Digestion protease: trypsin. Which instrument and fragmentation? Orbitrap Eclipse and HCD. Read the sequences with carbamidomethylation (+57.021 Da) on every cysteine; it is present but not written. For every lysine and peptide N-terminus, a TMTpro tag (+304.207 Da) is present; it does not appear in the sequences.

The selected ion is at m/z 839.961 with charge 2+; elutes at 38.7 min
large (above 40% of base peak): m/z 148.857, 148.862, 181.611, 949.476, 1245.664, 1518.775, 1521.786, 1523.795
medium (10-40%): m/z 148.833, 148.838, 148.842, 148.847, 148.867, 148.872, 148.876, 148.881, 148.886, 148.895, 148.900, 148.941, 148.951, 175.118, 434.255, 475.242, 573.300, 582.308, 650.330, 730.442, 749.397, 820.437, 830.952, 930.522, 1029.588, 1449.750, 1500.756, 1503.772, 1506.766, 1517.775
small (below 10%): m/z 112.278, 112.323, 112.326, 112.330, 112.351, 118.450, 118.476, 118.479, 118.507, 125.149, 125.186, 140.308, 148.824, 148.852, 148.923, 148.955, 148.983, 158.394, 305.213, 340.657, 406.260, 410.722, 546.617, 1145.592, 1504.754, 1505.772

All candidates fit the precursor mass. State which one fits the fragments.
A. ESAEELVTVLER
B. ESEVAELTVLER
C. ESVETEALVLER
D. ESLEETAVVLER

Best fit: B
The matched b and y ions number 3 for A, 10 for B, 5 for C and 3 for D.

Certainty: 99%
Fragment ions:
175.118 y1
305.213 cleaved tag
406.260 a1
434.255 b1
650.330 b3
730.442 y6
749.397 b4
820.437 b5
830.952 parent-H2O 2+
930.522 y8
949.476 b6
1029.588 y9
1145.592 b8-H2O
1245.664 y11